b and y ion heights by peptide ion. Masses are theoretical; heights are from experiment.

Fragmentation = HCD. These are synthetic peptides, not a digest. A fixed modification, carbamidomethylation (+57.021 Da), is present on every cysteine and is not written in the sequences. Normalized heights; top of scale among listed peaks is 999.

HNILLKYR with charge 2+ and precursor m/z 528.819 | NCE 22
175.119 <125> [y_1]
252.109 <774> [b_2]
365.193 <350> [b_3]
460.290 <858> [y_7^2]
466.277 <106> [y_3]
478.277 <155> [b_4]
579.361 <177> [y_4]
591.361 <123> [b_5]
692.445 <556> [y_5]
805.529 <999> [y_6]
882.520 <77> [b_7]
919.572 <951> [y_7]

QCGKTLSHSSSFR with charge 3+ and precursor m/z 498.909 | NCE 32
175.119 <170> [y_1]
289.096 <39> [b_2]
360.675 <350> [y_6^2]
404.191 <125> [y_7^2]
409.219 <90> [y_3]
460.733 <64> [y_8^2]
496.251 <397> [y_4]
511.257 <207> [y_9^2]
575.304 <50> [y_10^2]
583.283 <999> [y_5]
603.815 <251> [y_11^2]
683.830 <114> [y_12^2]
720.342 <214> [y_6]
807.374 <232> [y_7]
920.458 <60> [y_8]
1021.506 <43> [y_9]

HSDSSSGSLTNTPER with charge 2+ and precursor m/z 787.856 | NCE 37
175.119 <317> [y_1]
225.098 <957> [b_2]
340.125 <282> [b_3]
401.214 <220> [y_3]
717.353 <237> [y_6]
974.490 <295> [y_9]
1061.522 <310> [y_10]
1148.554 <463> [y_11]
1235.586 <818> [y_12]
1350.613 <756> [y_13]
1437.645 <999> [y_14]

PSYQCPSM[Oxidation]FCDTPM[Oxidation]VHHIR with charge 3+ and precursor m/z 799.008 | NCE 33
175.119 <861> [y_1]
185.092 <702> [b_2]
288.203 <468> [y_2]
331.198 <143> [y_5^2]
348.155 <163> [b_3]
425.262 <645> [y_3]
453.242 <830> [y_7^2]
476.214 <702> [b_4]
503.766 <354> [y_8^2]
562.321 <807> [y_4]
636.245 <655> [b_5]
661.389 <226> [y_5]
880.389 <467> [y_14^2]
905.477 <999> [y_7]
960.405 <197> [y_15^2]
1006.525 <439> [y_8]
1121.552 <214> [y_9]

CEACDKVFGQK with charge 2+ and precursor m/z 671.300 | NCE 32
147.113 <344> [y_1]
275.171 <77> [y_2]
290.081 <991> [b_2]
332.193 <447> [y_3]
361.118 <614> [b_3]
479.261 <638> [y_4]
491.245 <120> [y_8^2]
521.148 <91> [b_4]
526.763 <381> [y_9^2]
578.330 <239> [y_5]
591.285 <100> [y_10^2]
636.175 <107> [b_5]
706.425 <326> [y_6]
764.270 <117> [b_6]
821.452 <363> [y_7]
863.339 <245> [b_7]
981.482 <528> [y_8]
1010.407 <134> [b_8]
1052.519 <999> [y_9]
1067.428 <91> [b_9]
1181.562 <110> [y_10]
1195.487 <34> [b_10]

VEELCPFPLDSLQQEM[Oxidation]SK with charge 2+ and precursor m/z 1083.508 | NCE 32
147.113 <24> [y_1]
229.118 <730> [b_2]
234.145 <65> [y_2]
358.161 <999> [b_3]
381.180 <108> [y_3]
471.245 <317> [b_4]
510.223 <94> [y_4]
631.276 <92> [b_5]
638.281 <136> [y_5]
646.314 <173> [y_11^2]
719.848 <51> [y_12^2]
728.328 <19> [b_6]
766.340 <119> [y_6]
768.374 <58> [y_13^2]
848.389 <80> [y_14^2]
875.397 <29> [b_7]
879.424 <52> [y_7]
966.456 <161> [y_8]
1081.483 <112> [y_9]
1085.534 <7> [b_9]
1194.567 <33> [y_10]
1287.593 <4> [b_11]
1291.620 <449> [y_11]
1438.688 <55> [y_12]
1535.741 <382> [y_13]
1695.772 <46> [y_14]
1808.856 <3> [y_15]

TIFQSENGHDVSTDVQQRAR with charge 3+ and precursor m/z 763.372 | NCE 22
215.139 <336> [b_2]
362.207 <89> [b_3]
379.225 <132> [y_6^2]
490.266 <36> [b_4]
580.313 <36> [y_10^2]
637.826 <21> [y_11^2]
706.341 <37> [b_6]
706.355 <37> [y_12^2]
734.866 <117> [y_13^2]
791.888 <236> [y_14^2]
856.409 <233> [y_15^2]
899.925 <802> [y_16^2]
963.954 <422> [y_17^2]
1037.489 <999> [y_18^2]

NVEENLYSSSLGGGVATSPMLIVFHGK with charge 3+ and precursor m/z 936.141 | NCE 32
147.113 <105> [y_1]
204.134 <221> [y_2]
214.119 <999> [b_2]
341.193 <634> [y_3]
343.161 <470> [b_3]
472.204 <211> [b_4]
488.262 <649> [y_4]
521.299 <284> [y_9^2]
564.815 <80> [y_10^2]
586.247 <145> [b_5]
587.330 <560> [y_5]
650.858 <74> [y_12^2]
699.331 <507> [b_6]
813.498 <247> [y_7]
944.539 <104> [y_8]
973.014 <104> [y_20^2]
1041.591 <902> [y_9]
1054.546 <86> [y_21^2]
1128.623 <429> [y_10]
1229.671 <436> [y_11]
1300.708 <636> [y_12]
1399.777 <101> [y_13]
1456.798 <172> [y_14]
1513.820 <126> [y_15]
1570.841 <309> [y_16]

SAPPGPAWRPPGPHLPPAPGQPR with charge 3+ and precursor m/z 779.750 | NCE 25
159.076 <54> [b_2]
175.119 <29> [y_1]
256.129 <162> [b_3]
272.172 <31> [y_2]
353.182 <48> [b_4]
410.203 <45> [b_5]
410.227 <485> [y_8^2]
703.360 <69> [b_14^2]
722.394 <91> [y_7]
759.902 <419> [b_15^2]
764.373 <65> [b_8]
787.439 <35> [y_15^2]
808.428 <58> [b_16^2]
819.447 <644> [y_8]
932.531 <41> [y_9]
964.524 <350> [y_18^2]
993.034 <156> [y_19^2]
1041.561 <999> [y_20^2]
1090.087 <135> [y_21^2]
1518.796 <77> [b_15]

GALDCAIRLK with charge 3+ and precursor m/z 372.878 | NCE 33
129.066 <224> [b_2]
147.113 <219> [y_1]
242.150 <14> [b_3]
260.197 <91> [y_2]
265.195 <9> [y_4^2]
300.713 <33> [y_5^2]
380.729 <379> [y_6^2]
416.298 <315> [y_3]
438.242 <309> [y_7^2]
494.784 <75> [y_8^2]
529.382 <545> [y_4]
600.419 <999> [y_5]
760.450 <596> [y_6]
875.477 <532> [y_7]